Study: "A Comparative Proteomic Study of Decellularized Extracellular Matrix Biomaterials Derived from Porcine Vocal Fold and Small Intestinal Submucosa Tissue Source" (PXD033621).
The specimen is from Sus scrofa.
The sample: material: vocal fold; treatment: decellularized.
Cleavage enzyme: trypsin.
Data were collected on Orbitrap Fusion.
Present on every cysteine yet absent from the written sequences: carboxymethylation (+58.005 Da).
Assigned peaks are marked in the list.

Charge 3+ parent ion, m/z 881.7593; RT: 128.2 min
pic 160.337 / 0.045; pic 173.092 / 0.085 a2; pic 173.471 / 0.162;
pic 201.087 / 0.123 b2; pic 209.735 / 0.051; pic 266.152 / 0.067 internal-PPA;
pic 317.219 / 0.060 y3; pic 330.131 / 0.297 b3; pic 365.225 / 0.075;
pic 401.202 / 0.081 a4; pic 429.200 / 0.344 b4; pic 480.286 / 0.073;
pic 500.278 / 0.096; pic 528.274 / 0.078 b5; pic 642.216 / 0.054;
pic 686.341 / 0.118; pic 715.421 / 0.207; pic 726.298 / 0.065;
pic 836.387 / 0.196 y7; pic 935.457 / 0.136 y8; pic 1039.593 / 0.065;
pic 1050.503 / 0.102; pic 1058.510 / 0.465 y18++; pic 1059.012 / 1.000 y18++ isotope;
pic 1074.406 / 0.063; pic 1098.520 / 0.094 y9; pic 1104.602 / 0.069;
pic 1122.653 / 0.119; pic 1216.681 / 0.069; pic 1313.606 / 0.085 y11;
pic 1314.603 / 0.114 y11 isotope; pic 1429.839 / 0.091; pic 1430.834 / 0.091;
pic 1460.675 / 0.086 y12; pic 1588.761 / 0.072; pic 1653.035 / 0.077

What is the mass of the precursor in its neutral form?
2642.256 Da, from (m/z − 1.00728) × 3.

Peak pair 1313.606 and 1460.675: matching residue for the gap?
A residue mass of 147.068, that of phenylalanine (F), matches the observed gap of 147.069.

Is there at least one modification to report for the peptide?
No modification to report.

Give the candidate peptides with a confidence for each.
1. AEEVVPPAVYQFSQYVCEQTGLK | 99%